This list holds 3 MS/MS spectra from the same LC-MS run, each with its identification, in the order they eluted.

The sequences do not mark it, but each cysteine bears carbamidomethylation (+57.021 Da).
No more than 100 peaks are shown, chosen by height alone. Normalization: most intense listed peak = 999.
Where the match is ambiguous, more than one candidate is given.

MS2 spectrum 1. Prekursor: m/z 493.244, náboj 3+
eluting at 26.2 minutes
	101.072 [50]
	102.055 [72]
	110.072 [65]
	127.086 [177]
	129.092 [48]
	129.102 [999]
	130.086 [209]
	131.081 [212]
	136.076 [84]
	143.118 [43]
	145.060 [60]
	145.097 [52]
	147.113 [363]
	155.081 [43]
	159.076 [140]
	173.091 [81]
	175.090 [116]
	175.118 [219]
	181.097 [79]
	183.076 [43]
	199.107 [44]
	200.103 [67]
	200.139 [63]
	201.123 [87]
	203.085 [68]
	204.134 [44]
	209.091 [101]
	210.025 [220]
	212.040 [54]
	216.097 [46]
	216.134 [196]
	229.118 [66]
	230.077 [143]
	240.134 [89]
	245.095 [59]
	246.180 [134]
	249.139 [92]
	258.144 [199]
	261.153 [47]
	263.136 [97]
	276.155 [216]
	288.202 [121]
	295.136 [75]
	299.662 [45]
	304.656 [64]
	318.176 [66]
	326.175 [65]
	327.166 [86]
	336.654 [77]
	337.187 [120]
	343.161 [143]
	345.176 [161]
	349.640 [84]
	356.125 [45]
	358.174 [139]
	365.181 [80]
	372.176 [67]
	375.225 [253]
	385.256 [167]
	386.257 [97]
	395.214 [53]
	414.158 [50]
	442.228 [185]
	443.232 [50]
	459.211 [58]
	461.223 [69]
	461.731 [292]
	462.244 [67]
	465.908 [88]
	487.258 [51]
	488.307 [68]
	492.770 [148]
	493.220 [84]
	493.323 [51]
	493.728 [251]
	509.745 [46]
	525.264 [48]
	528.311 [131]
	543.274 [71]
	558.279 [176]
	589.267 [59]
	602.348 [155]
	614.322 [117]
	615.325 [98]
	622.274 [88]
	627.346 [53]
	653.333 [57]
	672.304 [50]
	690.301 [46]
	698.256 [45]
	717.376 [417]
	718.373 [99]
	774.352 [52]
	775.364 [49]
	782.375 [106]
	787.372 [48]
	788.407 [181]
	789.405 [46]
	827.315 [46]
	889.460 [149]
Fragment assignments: y1 (147.113) | y2 (276.155) | y3 (375.225) | y4 (488.307) | y5 (602.348) | y6 (717.376) | y7 (788.407) | y8 (889.460) | b2 (216.134) | b3 (345.176) | b3 2+ (173.091) | b4 (442.228) | b5 (589.267) | b5 2+ (295.136) | y1-H2O (129.102) | y1-NH3 (130.086) | y2-H2O (258.144) | y9-H2O 2+ (509.745) | b2-NH3 (199.107) | b3-H2O (327.166) | b5-CH4SO (525.264) | b6-H2O (672.304) | b6-H2O 2+ (336.654) | b7-H2O 2+ (372.176) | internal DNI (343.161) | immonium E (102.055) | b4 isotope (443.232) | y6 isotope (718.373) | y7 isotope (789.405)
Peptide call: SKEPM(ox)TADNIVEK (99%)
Share of listed intensity explained: 43%

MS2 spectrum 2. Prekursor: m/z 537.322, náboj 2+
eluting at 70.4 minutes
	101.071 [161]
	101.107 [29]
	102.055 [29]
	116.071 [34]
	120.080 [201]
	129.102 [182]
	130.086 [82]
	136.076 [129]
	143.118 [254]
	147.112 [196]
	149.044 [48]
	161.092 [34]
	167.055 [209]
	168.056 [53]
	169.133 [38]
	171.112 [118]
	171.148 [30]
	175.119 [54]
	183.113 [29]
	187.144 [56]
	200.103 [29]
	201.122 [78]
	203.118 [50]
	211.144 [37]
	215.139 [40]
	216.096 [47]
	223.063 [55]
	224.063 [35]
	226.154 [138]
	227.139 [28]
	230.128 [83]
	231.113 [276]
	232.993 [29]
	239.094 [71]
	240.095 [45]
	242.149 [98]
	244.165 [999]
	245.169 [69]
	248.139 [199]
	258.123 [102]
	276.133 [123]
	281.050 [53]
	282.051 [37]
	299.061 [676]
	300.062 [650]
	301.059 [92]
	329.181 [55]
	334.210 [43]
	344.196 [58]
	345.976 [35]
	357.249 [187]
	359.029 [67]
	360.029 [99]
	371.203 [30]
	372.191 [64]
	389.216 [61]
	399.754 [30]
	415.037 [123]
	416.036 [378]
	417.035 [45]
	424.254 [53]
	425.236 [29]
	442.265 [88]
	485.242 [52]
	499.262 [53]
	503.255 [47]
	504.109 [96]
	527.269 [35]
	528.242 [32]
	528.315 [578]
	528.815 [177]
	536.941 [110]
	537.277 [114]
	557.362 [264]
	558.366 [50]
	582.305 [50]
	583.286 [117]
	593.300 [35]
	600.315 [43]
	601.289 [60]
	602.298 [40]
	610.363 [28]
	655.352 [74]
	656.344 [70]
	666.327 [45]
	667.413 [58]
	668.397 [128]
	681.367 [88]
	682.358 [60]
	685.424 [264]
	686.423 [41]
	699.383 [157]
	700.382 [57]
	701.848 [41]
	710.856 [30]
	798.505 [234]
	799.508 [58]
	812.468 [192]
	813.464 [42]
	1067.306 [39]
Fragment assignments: y1 (147.112) | y2 (244.165) | y3 (357.249) | y5 (557.362) | y6 (685.424) | y7 (798.505) | y7 2+ (399.754) | b2 (276.133) | b3 (389.216) | y1-H2O (129.102) | y1-NH3 (130.086) | y2-H2O (226.154) | y2-NH3 (227.139) | y6-H2O (667.413) | y6-NH3 (668.397) | y6-H2O 2+ (334.210) | b2-H2O (258.123) | b3-H2O (371.203) | b3-NH3 (372.191) | b4-H2O (499.262) | b5-H2O (600.315) | b6-H2O (699.383) | b7-H2O (812.468) | a1 (101.071) | a2 (248.139) | precursor-H2O 2+ (528.315) | internal TV-H2O (183.113) | internal TV (201.122) | internal LP (211.144) | internal IQ (242.149) | internal QTV (329.181) | internal IQTV (442.265) | immonium K (101.107) | immonium F (120.080) | y2 isotope (245.169) | precursor-H2O 2+ isotope (528.815) | y5 isotope (558.366) | y6 isotope (686.423) | b6-H2O isotope (700.382) | y7 isotope (799.508)
Peptide call: QFIQTVLPK (99%)
Share of listed intensity explained: 51%

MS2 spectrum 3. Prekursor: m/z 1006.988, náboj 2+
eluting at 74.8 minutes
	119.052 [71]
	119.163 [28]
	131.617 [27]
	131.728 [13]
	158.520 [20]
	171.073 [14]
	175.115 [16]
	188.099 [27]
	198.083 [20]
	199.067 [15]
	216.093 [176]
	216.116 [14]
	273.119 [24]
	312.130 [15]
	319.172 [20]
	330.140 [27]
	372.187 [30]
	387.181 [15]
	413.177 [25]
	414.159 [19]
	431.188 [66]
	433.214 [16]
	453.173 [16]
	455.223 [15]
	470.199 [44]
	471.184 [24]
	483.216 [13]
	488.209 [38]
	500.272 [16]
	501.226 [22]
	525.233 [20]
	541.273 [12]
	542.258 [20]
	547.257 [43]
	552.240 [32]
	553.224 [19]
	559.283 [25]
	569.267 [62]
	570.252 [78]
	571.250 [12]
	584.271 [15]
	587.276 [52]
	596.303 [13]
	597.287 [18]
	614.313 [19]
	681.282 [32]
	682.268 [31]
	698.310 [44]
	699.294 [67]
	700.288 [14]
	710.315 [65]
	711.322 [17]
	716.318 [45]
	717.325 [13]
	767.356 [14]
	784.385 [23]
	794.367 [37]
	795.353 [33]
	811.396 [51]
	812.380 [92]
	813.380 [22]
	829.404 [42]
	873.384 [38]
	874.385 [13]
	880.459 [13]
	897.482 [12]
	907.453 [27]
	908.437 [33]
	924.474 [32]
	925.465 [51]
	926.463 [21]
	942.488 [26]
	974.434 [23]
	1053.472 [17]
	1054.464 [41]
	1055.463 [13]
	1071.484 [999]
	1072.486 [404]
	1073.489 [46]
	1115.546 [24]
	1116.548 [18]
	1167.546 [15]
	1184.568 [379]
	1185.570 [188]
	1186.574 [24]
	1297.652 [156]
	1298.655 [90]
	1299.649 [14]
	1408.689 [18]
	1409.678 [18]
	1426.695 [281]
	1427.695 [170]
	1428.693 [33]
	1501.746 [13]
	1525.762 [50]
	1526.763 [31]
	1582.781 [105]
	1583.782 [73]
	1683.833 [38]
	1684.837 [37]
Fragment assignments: y3 (319.172) | y4 (433.214) | y5 (547.257) | y6 (710.315) | y7 (873.384) | y8 (974.434) | y9 (1071.484) | y10 (1184.568) | y11 (1297.652) | y12 (1426.695) | y13 (1525.762) | y14 (1582.781) | y15 (1683.833) | b3 (330.140) | b4 (431.188) | b5 (488.209) | b6 (587.276) | b7 (716.318) | b8 (829.404) | b9 (942.488) | y9-H2O (1053.472) | y9-NH3 (1054.464) | y10-NH3 (1167.546) | y10-NH3 2+ (584.271) | y12-H2O (1408.689) | y12-NH3 (1409.678) | b3-H2O (312.130) | b4-H2O (413.177) | b4-NH3 (414.159) | b5-H2O (470.199) | b5-NH3 (471.184) | b6-H2O (569.267) | b6-NH3 (570.252) | b7-H2O (698.310) | b7-NH3 (699.294) | b8-H2O (811.396) | b8-NH3 (812.380) | b9-H2O (924.474) | b9-NH3 (925.465) | a6 (559.283) | internal NTG (273.119) | internal NTGV (372.187) | internal PTYY (525.233) | b6-NH3 isotope (571.250) | y6 isotope (711.322) | b7 isotope (717.325) | b8-NH3 isotope (813.380) | y7 isotope (874.385) | b9-NH3 isotope (926.463) | y9-NH3 isotope (1055.463) | y9 isotope (1072.486) | y9 2nd isotope (1073.489) | y10 isotope (1185.570) | y10 2nd isotope (1186.574) | y11 isotope (1298.655) | y11 2nd isotope (1299.649) | y12 isotope (1427.695) | y12 2nd isotope (1428.693) | y13 isotope (1526.763) | y14 isotope (1583.782) | y15 isotope (1684.837)
Peptide call: NTNTGVEILPTYYNNGSR (99%)
Share of listed intensity explained: 82%

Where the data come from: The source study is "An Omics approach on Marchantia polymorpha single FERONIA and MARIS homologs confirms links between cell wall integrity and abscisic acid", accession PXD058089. Biological source: Marchantia polymorpha. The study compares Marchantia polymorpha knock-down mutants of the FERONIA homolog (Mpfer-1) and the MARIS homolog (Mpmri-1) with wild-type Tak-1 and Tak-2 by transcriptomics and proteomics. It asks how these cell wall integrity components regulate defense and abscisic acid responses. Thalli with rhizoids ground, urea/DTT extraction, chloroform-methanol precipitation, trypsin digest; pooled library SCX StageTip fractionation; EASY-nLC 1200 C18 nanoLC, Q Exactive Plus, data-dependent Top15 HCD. Experimental condition: run type: fraction series; material: thallus with rhizoids; pooled conditions: Tak-1, Tak-2, Mpfer-1, Mpmri-1; extract: strong cation exchange fractionation; fraction: SCX fraction 5. Digestion of the proteins employed trypsin. Recorded with HCD fragmentation (instrument: Q Exactive Plus).